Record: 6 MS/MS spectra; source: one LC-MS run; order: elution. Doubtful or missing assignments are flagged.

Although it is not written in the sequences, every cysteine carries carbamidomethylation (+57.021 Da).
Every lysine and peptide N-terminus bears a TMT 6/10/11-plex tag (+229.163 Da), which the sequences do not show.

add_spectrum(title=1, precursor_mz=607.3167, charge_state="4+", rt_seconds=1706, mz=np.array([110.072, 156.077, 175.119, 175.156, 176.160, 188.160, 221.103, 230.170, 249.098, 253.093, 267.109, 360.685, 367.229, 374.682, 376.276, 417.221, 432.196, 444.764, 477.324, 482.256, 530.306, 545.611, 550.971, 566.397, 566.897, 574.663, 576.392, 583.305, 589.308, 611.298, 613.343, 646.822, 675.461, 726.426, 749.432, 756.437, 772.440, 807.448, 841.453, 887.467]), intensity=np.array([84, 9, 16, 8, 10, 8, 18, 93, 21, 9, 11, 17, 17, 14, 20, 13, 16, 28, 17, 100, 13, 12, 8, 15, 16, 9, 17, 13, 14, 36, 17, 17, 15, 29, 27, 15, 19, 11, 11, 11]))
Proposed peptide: HDEHN(deam)GKELDLM(ox)INQR selected as M+2, 0.50
What each peak is:
175.119	y1
417.221	y3
530.306	y4
367.229	b1
482.256	b2
611.298	b3
374.682	b4^2
432.196	b5^2
545.611	b10^3
583.305	b11^3
613.343	y5-CH4SO
726.426	y6-CH4SO
841.453	y7-CH4SO
249.098	internal EH-H2O
253.093	internal HN(deam)
267.109	internal EH
110.072	imm. H
230.170	whole tag

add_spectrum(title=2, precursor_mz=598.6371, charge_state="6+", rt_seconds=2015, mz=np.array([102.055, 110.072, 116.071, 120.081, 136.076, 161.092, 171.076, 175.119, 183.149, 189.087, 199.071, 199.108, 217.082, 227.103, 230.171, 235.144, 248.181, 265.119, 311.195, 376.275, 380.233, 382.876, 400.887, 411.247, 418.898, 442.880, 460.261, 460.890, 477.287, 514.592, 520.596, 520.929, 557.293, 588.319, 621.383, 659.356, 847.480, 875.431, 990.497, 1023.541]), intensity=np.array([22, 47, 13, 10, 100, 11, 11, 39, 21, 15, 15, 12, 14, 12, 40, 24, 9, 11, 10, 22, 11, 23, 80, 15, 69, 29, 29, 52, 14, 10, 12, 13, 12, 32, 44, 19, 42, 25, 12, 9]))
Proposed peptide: TEQASEYVTSSEPIVHREEEHAPEPIVHR selected as M+1, 0.90
PTMs: only the fixed ones; Intensity explained: 46%
What each peak is:
175.119	y1
411.247	y3
621.383	y5
311.195	y5^2
847.480	y7
460.261	b2
588.319	b3
659.356	b4
875.431	b6
102.055	imm. E
110.072	imm. H
136.076	imm. Y
230.171	whole tag

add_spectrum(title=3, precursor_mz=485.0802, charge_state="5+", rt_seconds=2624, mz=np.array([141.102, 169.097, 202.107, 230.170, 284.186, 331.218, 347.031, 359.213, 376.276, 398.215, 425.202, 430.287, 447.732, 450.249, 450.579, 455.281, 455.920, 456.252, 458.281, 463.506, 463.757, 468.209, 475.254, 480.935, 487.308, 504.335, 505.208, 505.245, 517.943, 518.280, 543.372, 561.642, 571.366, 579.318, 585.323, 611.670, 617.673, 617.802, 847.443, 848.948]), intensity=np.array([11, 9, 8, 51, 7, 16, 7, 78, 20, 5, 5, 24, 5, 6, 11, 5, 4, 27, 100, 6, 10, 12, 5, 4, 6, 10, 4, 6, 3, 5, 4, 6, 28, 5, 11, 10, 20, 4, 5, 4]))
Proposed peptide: EVLPALEGNKEQIQK with a potassium ion in place of a proton (+37.956 Da); the site is not settled, 0.90
What each peak is:
376.276	y1
504.335	y2
561.642	y10^3
585.323	y11^3
617.673	y12^3
359.213	b1
458.281	b2
571.366	b3
487.308	y2-NH3
331.218	a1
430.287	a2
543.372	a3
141.102	internal PA-CO
169.097	internal PA
230.170	whole tag

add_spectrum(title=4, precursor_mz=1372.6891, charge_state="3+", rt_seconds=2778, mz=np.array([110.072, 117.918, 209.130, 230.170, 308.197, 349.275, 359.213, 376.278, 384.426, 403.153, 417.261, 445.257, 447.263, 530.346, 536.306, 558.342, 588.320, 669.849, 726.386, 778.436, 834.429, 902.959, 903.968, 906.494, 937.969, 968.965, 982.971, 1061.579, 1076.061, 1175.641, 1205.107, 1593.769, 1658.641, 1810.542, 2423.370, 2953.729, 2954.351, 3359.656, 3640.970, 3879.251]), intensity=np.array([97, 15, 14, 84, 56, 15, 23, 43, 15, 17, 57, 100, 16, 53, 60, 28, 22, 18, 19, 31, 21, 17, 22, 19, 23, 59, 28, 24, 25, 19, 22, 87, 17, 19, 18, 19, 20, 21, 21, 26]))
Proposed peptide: ESEKENYLSEHCPPLHIPGSMSEVQELCK selected as M+1, 0.99
PTMs: only the fixed ones; Intensity explained: 64%
What each peak is:
376.278	y1
536.306	y2
778.436	y4
906.494	y5
1593.769	y12
1076.061	y17^2
359.213	b1
1061.579	b5
1175.641	b6
588.320	b6^2
669.849	b7^2
726.386	b8^2
834.429	b10^2
902.959	b11^2
982.971	b12^2
1205.107	b16^2
308.197	internal PPL
445.257	internal PPLH
558.342	internal PPLHI
110.072	imm. H
230.170	whole tag

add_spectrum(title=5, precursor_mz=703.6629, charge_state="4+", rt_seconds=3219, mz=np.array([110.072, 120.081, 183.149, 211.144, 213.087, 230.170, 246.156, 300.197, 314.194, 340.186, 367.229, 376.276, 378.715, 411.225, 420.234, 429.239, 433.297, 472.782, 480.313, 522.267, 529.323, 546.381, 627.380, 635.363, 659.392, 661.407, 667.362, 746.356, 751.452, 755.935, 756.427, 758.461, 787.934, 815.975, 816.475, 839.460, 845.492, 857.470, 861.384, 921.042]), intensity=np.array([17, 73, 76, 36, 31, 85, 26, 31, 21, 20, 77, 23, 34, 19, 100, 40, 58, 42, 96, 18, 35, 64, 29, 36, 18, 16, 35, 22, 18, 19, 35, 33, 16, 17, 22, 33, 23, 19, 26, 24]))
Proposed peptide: HLFETLPIEALKDSPDIGK selected as M+1, 0.99
PTMs: only the fixed ones; Intensity explained: 79%
What each peak is:
376.276	y1
433.297	y2
546.381	y3
661.407	y4
758.461	y5
845.492	y6
659.392	y8^2
751.452	y10^2
815.975	y11^2
921.042	y13^2
367.229	b1
480.313	b2
627.380	b3
314.194	b3^2
756.427	b4
378.715	b4^2
857.470	b5
429.239	b5^2
839.460	b5-H2O
420.234	b5-H2O^2
183.149	internal LP-CO
211.144	internal LP
213.087	internal PD
340.186	internal PIE
411.225	internal PIEA
110.072	imm. H
120.081	imm. F
230.170	whole tag
816.475	y11^2 iso1

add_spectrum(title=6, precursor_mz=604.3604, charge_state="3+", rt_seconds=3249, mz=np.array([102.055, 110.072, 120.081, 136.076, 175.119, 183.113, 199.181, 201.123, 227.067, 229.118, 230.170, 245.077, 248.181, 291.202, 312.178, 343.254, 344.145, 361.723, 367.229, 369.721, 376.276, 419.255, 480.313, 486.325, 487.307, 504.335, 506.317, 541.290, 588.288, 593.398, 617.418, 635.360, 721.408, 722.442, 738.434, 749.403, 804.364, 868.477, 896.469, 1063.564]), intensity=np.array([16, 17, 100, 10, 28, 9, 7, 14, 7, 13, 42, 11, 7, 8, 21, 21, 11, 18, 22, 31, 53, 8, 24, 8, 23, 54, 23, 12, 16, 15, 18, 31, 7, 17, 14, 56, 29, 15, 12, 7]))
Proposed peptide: no peptide assigned

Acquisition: The sample derives from Mus musculus. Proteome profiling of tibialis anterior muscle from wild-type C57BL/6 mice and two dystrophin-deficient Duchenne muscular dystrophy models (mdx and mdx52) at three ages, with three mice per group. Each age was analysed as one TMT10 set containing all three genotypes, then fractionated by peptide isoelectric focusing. Conditions of this sample: strain: C57BL/6 background; material: tibialis anterior muscle; health: mixed: healthy and Duchenne muscular dystrophy models; multiplexed genotypes: wild type, mdx, mdx52 (3 mice each); fraction: IEF fraction 65. Peptides were produced with trypsin as the protease. The spectra come from Q Exactive, and fragmentation was by HCD.